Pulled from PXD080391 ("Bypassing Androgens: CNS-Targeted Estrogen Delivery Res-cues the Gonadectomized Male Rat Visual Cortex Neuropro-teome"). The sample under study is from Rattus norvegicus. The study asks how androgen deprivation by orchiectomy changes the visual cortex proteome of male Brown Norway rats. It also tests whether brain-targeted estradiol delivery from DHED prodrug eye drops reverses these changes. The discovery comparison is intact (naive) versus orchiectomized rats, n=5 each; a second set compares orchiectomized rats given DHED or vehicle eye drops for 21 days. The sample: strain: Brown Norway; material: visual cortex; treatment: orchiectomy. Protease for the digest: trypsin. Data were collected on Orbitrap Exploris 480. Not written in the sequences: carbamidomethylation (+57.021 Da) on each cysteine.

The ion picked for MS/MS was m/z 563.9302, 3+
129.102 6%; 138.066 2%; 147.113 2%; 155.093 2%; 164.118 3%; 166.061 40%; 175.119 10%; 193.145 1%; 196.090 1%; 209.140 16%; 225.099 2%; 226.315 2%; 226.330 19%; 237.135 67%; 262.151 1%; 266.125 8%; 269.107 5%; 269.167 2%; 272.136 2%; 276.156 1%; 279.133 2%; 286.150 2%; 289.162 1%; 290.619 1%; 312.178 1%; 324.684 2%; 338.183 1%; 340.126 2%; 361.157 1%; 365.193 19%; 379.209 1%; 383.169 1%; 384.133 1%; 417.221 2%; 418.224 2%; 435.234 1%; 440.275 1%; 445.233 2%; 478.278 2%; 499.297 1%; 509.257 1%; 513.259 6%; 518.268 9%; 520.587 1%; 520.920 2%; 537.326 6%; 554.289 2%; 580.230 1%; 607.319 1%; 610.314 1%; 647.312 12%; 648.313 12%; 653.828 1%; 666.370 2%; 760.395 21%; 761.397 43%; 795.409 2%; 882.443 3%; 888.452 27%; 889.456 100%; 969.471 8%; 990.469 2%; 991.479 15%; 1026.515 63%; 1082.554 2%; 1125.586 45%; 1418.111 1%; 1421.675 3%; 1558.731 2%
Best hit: MHDSHLSSEEPKHR, probable, 90%
Mods: none | Precursor mass error: -0.1 ppm | Intensity explained: 8% | Cleavages seen: 13 of 13 | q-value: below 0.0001 | Observed mass: 1688.769 Da
Fragment matches: 175.12 [y1] | 969.47 [y8] | 537.33 [y4] | 269.11 [b2] | 1421.68 [y12] | 882.44 [y7] | 269.17 [y4^2+] | 666.37 [y5] | 1082.55 [y9] | 324.68 [y5-H2O^2+] | 1558.73 [y13] | 795.41 [y6] | 312.18 [y2] | 384.13 [b3] | 361.16 [b6^2+] | 440.28 [y3] | 610.31 [y10^2+] | 653.83 [y11^2+]
Likely also present: VHQLETQNR, charge 2, m/z 562.79; its peaks: 237.14 [b2] | 289.16 [y2] | 365.19 [b3] | 417.22 [y3] | 478.28 [b4] | 518.27 [y4] | 607.32 [b5] | 647.31 [y5] | 760.40 [y6] | 888.45 [y7]